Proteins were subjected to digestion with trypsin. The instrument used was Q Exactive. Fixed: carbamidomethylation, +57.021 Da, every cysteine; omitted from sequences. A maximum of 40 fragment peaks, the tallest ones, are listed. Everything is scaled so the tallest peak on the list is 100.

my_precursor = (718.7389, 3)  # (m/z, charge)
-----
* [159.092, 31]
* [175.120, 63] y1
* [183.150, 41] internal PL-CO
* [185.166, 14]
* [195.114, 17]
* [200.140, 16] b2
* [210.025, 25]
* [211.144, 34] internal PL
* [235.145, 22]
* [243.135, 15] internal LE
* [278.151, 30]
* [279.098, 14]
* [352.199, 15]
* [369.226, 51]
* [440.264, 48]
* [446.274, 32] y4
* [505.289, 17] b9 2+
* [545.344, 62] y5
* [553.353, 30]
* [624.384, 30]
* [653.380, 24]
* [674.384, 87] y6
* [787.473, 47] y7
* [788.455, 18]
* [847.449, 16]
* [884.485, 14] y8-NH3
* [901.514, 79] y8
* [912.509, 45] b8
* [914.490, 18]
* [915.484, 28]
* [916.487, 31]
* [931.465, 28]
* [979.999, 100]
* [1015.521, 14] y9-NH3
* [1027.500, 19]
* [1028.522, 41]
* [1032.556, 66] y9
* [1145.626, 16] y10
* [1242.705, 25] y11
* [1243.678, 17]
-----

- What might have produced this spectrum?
  KADKQVLEPLMNLEVTVAR, probability 99%
Probably co-isolated: LLNQPNVYALGDCAAIAPPR (3+, m/z 718.38): 369.226 is y3; 440.264 is y4; 624.384 is y6; 1027.500 is y10